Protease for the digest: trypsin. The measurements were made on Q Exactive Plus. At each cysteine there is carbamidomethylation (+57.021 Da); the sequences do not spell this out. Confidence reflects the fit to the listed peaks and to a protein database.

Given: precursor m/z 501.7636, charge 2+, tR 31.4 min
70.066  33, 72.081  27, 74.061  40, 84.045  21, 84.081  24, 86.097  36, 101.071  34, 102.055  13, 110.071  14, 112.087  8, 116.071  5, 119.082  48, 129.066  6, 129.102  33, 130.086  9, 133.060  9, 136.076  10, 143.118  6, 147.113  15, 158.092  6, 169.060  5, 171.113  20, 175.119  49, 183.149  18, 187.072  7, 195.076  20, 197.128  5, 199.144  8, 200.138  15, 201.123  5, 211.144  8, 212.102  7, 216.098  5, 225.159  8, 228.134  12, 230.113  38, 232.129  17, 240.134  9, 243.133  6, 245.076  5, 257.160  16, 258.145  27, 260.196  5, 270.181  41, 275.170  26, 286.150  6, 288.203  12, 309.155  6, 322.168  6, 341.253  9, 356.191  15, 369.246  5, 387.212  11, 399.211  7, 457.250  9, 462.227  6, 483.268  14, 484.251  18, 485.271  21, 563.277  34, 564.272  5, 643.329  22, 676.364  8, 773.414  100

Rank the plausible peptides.
TQPITSAER
Certainty: almost certain
Other candidates: none in contention

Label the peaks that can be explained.
| m/z | ion |
|---|---|
| 70.07 | imm(P) |
| 74.06 | a1 |
| 84.05 | imm(E-H2O) |
| 86.10 | imm(L/I) |
| 101.07 | imm(Q) |
| 102.06 | imm(E) |
| 112.09 | imm(R-NH3) |
| 158.09 | y1-NH3 |
| 175.12 | y1 |
| 212.10 | b2-H2O |
| 230.11 | b2 |
| 286.15 | y2-H2O |
| 309.16 | b3-H2O |
| 387.21 | y7++ |
| 462.23 | y4 |
| 563.28 | y5 |
| 676.36 | y6 |
| 773.41 | y7 |

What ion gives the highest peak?
At m/z 773.414: y7, corresponding to the last 7 residues (PITSAER), charge 1+.